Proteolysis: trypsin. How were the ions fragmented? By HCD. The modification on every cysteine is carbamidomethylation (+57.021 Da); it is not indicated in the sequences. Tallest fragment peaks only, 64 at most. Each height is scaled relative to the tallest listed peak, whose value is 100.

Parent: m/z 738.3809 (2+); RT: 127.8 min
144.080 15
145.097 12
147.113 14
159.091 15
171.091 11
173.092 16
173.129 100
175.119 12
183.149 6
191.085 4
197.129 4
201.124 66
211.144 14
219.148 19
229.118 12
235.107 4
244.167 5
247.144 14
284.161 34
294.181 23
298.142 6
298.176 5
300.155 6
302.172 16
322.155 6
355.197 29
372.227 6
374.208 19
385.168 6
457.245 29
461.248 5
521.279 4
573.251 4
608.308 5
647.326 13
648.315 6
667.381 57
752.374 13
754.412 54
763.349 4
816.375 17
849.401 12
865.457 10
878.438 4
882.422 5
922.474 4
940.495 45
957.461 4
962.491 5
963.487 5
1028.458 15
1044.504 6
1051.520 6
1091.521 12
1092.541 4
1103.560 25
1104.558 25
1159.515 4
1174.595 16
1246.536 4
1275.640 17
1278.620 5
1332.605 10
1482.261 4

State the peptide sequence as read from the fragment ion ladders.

Precursor (2+) at m/z 738.3809: neutral mass 1474.747 Da.

Start at 19.018 (water plus a proton) and follow the y series from the C-terminus:
y1 147.113: +128.095 = K
y2 294.181: +147.068 = F
y3 457.245: +163.064 = Y
y5 667.381: +210.136 = possibly L/I + P
y6 754.412: +87.031 = S
y7 940.495: +186.083 = W
y8 1103.560: +163.065 = Y
y9 1174.595: +71.035 = A
y10 1275.640: +101.045 = T
Delta (MH+ - last y): 200.11 = possibly L/I + S, or T + V

Stepping through the b ions from the N-terminus, beginning from a proton (1.007):
b2 201.124: +200.117 = possibly L/I + S, or T + V
b3 302.172: +101.048 = T

From these steps alone: [gap 200.117]TAYWS[gap 210.136]YFK.

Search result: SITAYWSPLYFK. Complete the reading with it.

SI accounts for the 200.117 gap (calc. 200.116).
PL accounts for the 210.136 gap (calc. 210.137).
Whole peptide: calculated 1474.750 Da, measured 1474.747.

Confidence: 0.99
Ion assignments: int TA-CO (145.097), y1 (147.113), imm(W) (159.091), int TA (173.092), a2 (173.129), int PL-CO (183.149), b2 (201.124), int PL (211.144), int AY (235.107), b3-H2O (284.161), y2 (294.181), int SPL (298.176), b3 (302.172), b4-H2O (355.197), int PLY (374.208), y3 (457.245), int PLYF (521.279), y5 (667.381), y6 (754.412), y7-H2O (922.474), y7 (940.495), y8 (1103.560), y8 13C (1104.558), y9 (1174.595), y10 (1275.640)